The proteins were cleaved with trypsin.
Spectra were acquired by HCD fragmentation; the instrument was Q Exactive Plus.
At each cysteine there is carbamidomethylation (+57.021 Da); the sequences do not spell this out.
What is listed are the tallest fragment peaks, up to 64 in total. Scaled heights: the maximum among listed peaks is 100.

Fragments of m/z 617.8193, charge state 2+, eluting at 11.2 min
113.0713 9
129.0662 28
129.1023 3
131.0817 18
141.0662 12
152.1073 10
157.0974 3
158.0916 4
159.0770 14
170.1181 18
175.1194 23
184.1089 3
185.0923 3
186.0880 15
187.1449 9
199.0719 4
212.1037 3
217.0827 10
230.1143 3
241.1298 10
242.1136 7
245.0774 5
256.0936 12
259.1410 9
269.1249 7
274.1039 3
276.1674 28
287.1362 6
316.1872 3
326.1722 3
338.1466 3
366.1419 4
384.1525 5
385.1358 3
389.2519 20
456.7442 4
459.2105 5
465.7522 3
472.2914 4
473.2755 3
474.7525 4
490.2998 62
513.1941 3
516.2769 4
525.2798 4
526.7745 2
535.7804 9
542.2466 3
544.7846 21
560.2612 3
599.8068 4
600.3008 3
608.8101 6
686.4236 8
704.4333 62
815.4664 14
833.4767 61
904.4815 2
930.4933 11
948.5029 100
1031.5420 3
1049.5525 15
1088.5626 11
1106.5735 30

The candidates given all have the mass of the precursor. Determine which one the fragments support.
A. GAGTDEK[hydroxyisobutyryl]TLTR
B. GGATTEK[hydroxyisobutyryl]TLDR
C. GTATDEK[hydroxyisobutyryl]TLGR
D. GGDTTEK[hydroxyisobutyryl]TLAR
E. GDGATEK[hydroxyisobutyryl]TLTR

Option A: GAGTDEK[hydroxyisobutyryl]TLTR. b and y ions matched: 14 for A, 7 for B, 4 for C, 1 for D and 6 for E.

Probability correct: 90%
Matched peaks: b2 129.0662 | internal GT-CO 131.0817 | internal GT-H2O 141.0662 | a3 158.0916 | internal GT 159.0770 | y1 175.1194 | b3 186.0880 | internal TD-H2O 199.0719 | internal AGT-H2O 212.1037 | internal TD 217.0827 | internal AGT 230.1143 | internal DE 245.0774 | internal GTD-H2O 256.0936 | y2-NH3 259.1410 | b4-H2O 269.1249 | internal GTD 274.1039 | y2 276.1674 | b4 287.1362 | internal K[hydroxyisobutyryl]T 316.1872 | b5-H2O 384.1525 | y3 389.2519 | internal DEK[hydroxyisobutyryl] 459.2105 | y7-H2O^2+ 465.7522 | y4-H2O 472.2914 | y4-NH3 473.2755 | y7^2+ 474.7525 | y4 490.2998 | b6-H2O 513.1941 | y8-H2O^2+ 516.2769 | y8^2+ 525.2798 | y9-H2O^2+ 544.7846 | internal TDEK[hydroxyisobutyryl] 560.2612 | prec-H2O^2+ 608.8101 | y5-H2O 686.4236 | y5 704.4333 | y6-H2O 815.4664 | y6 833.4767 | y7-H2O 930.4933 | y7 948.5029 | y8-H2O 1031.5420 | y8 1049.5525 | y9-H2O 1088.5626 | y9 1106.5735